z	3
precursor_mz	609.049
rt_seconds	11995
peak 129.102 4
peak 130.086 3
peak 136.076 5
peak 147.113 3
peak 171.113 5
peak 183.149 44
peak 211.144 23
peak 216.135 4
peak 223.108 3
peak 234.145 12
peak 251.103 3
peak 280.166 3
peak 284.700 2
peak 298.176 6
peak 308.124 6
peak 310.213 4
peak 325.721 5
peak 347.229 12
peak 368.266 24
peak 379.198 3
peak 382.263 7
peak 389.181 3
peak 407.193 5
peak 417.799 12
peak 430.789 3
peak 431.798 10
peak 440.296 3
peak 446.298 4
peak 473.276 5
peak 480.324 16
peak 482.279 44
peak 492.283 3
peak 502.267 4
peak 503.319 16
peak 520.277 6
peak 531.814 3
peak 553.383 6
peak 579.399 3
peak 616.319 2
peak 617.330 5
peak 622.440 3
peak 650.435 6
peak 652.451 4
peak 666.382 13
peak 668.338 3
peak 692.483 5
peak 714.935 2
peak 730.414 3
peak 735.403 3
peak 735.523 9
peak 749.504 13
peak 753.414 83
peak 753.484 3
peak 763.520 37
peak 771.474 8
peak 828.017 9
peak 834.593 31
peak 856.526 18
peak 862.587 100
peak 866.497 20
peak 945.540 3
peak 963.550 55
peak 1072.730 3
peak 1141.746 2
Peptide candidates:
  LGLLRPIVPISYGVLSK | 99%
Modified residues: none; Calculated monoisotopic mass: 1824.1237 Da; Matched intensity: 88%; Backbone bonds with an ion: 16 of 16; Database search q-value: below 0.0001; From protein: Rabconnectin-3B, isoform A (Rbcn-3B, Q9W543); Location: 851-867; Neutral mass: 1824.125 Da; Residues the ladder does not order: none
Peak annotations: 129.102 -> y_1-H2O, 130.086 -> y_1-NH3, 136.076 -> imm(Y), 147.113 -> y_1, 171.113 -> b_2, 183.149 -> int PI-CO, 211.144 -> int PI, 216.135 -> y_2-H2O, 223.108 -> int SY-CO, 234.145 -> y_2, 251.103 -> int SY, 280.166 -> int PIS-H2O, 298.176 -> int PIS, 308.124 -> int SYG, 310.213 -> int PIV, 325.721 -> b_6²⁺, 347.229 -> y_3, 382.263 -> b_7²⁺, 407.193 -> int SYGV, 431.798 -> b_8²⁺, 440.296 -> int GLLR, 446.298 -> y_4, 473.276 -> y_9-H2O²⁺, 480.324 -> b_9²⁺, 482.279 -> y_9²⁺, 503.319 -> y_5, 531.814 -> y_10²⁺, 553.383 -> b_5, 617.330 -> int PISYGV, 622.440 -> a_6, 650.435 -> b_6, 666.382 -> y_6, 714.935 -> y_13²⁺, 735.403 -> y_7-H2O, 735.523 -> a_7, 753.414 -> y_7, 763.520 -> b_7, 771.474 -> y_14²⁺, 828.017 -> y_15²⁺, 834.593 -> a_8, 856.526 -> y_16²⁺, 862.587 -> b_8, 866.497 -> y_8, 945.540 -> y_9-H2O, 963.550 -> y_9, 1072.730 -> b_10, 1141.746 -> b_11-H2O

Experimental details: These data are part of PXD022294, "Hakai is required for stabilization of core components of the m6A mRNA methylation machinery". The origin of the sample is Drosophila melanogaster. Sample conditions: strain: S2R+; material: cells; genotype: control knockdown (lacZ dsRNA). Proteins were cut into peptides with trypsin. These are HCD spectra acquired on Q Exactive Plus.